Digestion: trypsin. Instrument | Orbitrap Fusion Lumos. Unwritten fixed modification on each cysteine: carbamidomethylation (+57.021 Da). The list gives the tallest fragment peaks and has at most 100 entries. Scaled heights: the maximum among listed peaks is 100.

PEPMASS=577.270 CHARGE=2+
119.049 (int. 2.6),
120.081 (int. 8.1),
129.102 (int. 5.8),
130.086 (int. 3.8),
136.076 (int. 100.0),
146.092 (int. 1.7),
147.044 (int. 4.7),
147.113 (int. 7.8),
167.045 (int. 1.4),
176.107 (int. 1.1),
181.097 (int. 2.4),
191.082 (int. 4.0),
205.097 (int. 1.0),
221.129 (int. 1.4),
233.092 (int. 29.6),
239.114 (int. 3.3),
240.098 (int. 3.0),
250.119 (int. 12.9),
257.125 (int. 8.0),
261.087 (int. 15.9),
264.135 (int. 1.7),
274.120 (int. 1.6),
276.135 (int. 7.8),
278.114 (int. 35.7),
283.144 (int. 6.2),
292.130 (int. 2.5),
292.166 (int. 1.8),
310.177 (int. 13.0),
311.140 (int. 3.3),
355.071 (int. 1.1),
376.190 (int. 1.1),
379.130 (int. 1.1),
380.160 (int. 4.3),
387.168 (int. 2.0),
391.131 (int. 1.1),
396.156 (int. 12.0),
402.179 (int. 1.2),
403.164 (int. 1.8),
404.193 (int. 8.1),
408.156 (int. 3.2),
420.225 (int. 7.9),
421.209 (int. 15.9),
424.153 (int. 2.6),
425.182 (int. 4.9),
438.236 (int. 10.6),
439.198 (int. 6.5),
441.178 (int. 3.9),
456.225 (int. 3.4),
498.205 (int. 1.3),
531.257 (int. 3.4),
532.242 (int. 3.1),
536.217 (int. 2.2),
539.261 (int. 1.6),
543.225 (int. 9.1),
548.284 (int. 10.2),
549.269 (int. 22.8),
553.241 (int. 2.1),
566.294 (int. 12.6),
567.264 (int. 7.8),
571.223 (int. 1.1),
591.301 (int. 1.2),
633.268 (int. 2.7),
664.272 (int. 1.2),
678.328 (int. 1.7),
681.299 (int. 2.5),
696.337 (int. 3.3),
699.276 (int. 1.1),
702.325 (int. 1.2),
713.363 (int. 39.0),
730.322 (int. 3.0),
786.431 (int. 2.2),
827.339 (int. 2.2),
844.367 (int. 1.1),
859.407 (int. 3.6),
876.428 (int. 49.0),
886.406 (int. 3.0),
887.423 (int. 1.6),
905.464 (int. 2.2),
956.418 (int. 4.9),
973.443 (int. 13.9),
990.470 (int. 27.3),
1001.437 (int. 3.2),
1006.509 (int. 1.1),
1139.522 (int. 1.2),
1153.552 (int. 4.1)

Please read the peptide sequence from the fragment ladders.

Taking the precursor at m/z 577.270 with its charge of 2+, we get a neutral mass of 1152.525 Da.

y ladder (C-terminus first), start = water + proton (19.018):
y1 147.113: +128.095 = K
y2 310.177: +163.064 = Y
y3 438.236: +128.059 = Q
y4 566.294: +128.058 = Q
y5 713.363: +147.069 = F
y6 876.428: +163.065 = Y
y7 990.470: +114.042 = N
The gap from the last y ion to the whole peptide (MH+) is 163.06, which corresponds to Y

b series from the N-terminal end, starting value H+ (1.007):
b2 278.114: +277.107 = a gap consistent with N + Y
b3 441.178: +163.064 = Y
b ion 844.367: +403.189 = an open gap
Spacing between the final b ion and MH+ minus water: 291.16 = a gap consistent with K + Y

Peptide matched to the spectrum: YNYFQQYK, computed mass 1152.524 Da.

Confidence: 99%
Annotated peaks: y1 at 147.11 | y2 at 310.18 | y3 at 438.24 | y4 at 566.29 | y5 at 713.36 | y6 at 876.43 | y7 at 990.47 | b2 at 278.11 | b3 at 441.18 | b6 at 844.37 | y1-H2O at 129.10 | y1-NH3 at 130.09 | y2-H2O at 292.17 | y3-H2O at 420.23 | y3-NH3 at 421.21 | y4-H2O at 548.28 | y4-NH3 at 549.27 | y5-NH3 at 696.34 | y6-NH3 at 859.41 | y7-NH3 at 973.44 | b2-NH3 at 261.09 | b3-NH3 at 424.15 | b4-NH3 at 571.22 | b5-NH3 at 699.28 | b6-NH3 at 827.34 | a2 at 250.12 | internal-QQ at 257.13 | internal-QY-CO at 264.14 | internal-FQ at 276.14 | internal-YF-CO at 283.14 | internal-QY at 292.13 | internal-YF at 311.14 | internal-FQQ at 404.19 | internal-NYF at 425.18 | internal-YFQ at 439.20 | internal-NYFQ at 553.24 | imm F at 120.08 | imm Y at 136.08